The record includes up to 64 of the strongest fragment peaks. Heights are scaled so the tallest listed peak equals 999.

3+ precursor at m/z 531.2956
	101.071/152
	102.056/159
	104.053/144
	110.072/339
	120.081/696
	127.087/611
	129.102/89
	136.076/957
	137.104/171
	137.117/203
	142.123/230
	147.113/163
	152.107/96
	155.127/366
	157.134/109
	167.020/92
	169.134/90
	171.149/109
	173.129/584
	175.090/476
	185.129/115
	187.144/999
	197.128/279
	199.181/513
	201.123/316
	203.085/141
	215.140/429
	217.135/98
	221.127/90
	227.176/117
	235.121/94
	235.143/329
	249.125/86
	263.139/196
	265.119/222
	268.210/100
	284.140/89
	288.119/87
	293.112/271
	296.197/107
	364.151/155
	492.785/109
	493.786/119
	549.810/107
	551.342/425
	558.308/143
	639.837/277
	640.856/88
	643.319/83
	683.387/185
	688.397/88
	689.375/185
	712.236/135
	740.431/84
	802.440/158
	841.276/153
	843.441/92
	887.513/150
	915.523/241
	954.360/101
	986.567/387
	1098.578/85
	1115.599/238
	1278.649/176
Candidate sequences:
1. ITVYEALNHPWLK[Label:13C(6)15N(2)]	99%
Calculated mass: 1590.8650 Da | Precursor mass error: +0.0 ppm | Matched intensity: 61% | Backbone bonds with an ion: 10 of 12 | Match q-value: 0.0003 | From protein: Peripheral plasma membrane protein CASK (CASK, O14936) | Location: 265-277 | Measured neutral mass: 1590.865 Da | Residues whose order the peaks leave open: I1-T2, P10-W11
Peak labels: 102.056 = imm. E | 110.072 = imm. H | 136.076 = imm. Y | 137.117 = y1-H2O | 155.127 = y1 | 157.134 = int(AL-CO) | 173.129 = int(TV-CO) | 185.129 = int(AL) | 187.144 = a2 | 197.128 = b2-H2O | 201.123 = int(TV) | 215.140 = b2 | 235.143 = int(VY-CO) | 263.139 = int(VY) | 265.119 = int(YE-CO) | 268.210 = y2 | 284.140 = int(PW) | 293.112 = int(YE) | 296.197 = b3-H2O | 364.151 = int(YEA) | 493.786 = y8++ | 551.342 = y4 | 558.308 = y9++ | 639.837 = y10++ | 688.397 = y5 | 689.375 = y11++ | 802.440 = y6 | 915.523 = y7 | 986.567 = y8 | 1098.578 = y9-NH3 | 1115.599 = y9 | 1278.649 = y10

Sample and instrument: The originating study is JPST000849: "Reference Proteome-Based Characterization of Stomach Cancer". The origin of the sample is Homo sapiens. Digested with trypsin. Instrument: Q Exactive; fragmentation: HCD.